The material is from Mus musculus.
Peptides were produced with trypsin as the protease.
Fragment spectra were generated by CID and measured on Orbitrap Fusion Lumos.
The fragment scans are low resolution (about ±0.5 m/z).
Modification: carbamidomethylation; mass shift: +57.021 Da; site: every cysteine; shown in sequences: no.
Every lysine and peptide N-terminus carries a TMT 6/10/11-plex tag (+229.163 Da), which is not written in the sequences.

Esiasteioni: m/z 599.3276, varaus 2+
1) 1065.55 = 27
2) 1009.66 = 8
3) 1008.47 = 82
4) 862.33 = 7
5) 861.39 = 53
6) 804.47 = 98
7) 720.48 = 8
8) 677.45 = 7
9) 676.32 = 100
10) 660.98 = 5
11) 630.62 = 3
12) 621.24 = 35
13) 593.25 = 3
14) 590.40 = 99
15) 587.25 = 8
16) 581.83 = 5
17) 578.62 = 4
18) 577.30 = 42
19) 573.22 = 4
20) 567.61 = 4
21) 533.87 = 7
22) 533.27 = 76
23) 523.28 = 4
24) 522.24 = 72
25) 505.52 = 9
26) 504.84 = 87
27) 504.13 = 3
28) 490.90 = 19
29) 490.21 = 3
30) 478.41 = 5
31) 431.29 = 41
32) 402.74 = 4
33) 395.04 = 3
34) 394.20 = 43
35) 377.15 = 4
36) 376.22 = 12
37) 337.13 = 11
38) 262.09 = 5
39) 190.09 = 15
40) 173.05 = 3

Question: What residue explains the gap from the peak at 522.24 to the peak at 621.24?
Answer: The match is valine (V): gap 99.00, residue mass 99.07.

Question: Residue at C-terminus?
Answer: N, asparagine.

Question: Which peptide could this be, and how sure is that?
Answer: TFVVQGFGN
Confidence: secure

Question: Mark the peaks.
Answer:
m/z 190.09: y2 +GN
m/z 337.13: y3 +F
m/z 394.20: y4 +G
m/z 522.24: y5 +Q
m/z 621.24: y6 +V
m/z 720.48: y7 +V
m/z 478.41: b2 +TF
m/z 577.30: b3 +V
m/z 676.32: b4 +V
m/z 804.47: b5 +Q
m/z 861.39: b6 +G
m/z 1008.47: b7 +F
m/z 1065.55: b8 +G
m/z 173.05: y2-NH3
m/z 376.22: y4-H2O
m/z 504.13: y5-H2O
m/z 590.40: p-H2O²⁺
m/z 395.04: y4 13C
m/z 523.28: y5 13C
m/z 677.45: b4 13C
m/z 862.33: b6 13C
m/z 1009.66: b7 13C

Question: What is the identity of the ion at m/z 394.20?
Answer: You are looking at y4 at m/z 394.20, which corresponds to the last 4 residues (GFGN), charge 1+.

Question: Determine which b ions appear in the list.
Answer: b2, b3, b4, b5, b6, b7 and b8.

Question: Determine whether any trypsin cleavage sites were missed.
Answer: None present.